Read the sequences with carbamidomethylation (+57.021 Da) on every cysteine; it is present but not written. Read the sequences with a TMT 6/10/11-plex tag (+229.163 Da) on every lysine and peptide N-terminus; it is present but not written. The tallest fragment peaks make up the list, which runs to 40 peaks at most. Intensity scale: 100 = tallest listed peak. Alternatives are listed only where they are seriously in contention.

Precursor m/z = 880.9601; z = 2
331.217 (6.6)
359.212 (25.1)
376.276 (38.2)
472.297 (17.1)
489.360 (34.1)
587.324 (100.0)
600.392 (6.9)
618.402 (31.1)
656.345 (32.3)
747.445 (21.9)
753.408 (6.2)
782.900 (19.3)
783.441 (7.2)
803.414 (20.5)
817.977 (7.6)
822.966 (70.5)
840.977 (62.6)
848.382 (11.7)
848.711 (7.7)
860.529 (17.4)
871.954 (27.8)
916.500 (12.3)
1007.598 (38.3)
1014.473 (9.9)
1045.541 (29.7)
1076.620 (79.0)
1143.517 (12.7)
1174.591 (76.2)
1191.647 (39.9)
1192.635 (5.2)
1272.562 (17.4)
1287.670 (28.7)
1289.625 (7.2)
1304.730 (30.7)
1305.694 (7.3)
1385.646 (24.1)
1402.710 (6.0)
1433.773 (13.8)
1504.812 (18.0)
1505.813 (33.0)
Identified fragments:
376.276,y1 +K
489.360,y2 +I
618.402,y3 +E
747.445,y4 +E
860.529,y5 +L
1007.598,y6 +F
1174.591,y7 +S(ph)
1289.625,y8 +D
1402.710,y9 +I
359.212,b1 +E
472.297,b2 +I
587.324,b3 +D
1014.473,b6 +S(ph)FL
1143.517,b7 +E
1272.562,b8 +E
1385.646,b9 +I
600.392,y3-H2O
1076.620,y7-H3PO4
1191.647,y8-H3PO4
1304.730,y9-H3PO4
656.345,b4-H3PO4
803.414,b5-H3PO4
916.500,b6-H3PO4
1045.541,b7-H3PO4
1287.670,b9-H3PO4
331.217,a1
871.954,parent-H2O²⁺
Top hit: EIDS(ph)FLEEIK
Confidence in the match: near certain, 99%
Competing matches: none close
Molecular formula: C71[13C]8H128N13[15N]2O27P | Theoretical neutral mass: 1759.9051 Da | Explained intensity: 75% | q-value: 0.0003 | Protein match: U2 snRNP-associated SURP motif-containing protein, putative (PF3D7_1402700, A0A144A0W9) | Protein positions: 107-116 | Species: Plasmodium falciparum

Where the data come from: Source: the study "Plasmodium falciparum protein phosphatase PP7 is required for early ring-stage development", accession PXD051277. Sample source (organism): Plasmodium falciparum 3D7. The sample: strain: 3D7 DiCre PP7-HA:loxP; material: schizonts (saponin-lysed parasite pellet); medium: RPMI 1640 with Albumax II in human erythrocytes; extract: SMOAC phosphopeptide enrichment, basic reversed-phase fractionation; tmt channels: vehicle (DMSO) vs rapamycin-induced PP7 disruption, 5 each; fraction: fraction 4. Proteolytic enzyme: trypsin. Mass spectrometer: Orbitrap Eclipse. Fragmentation method: CID.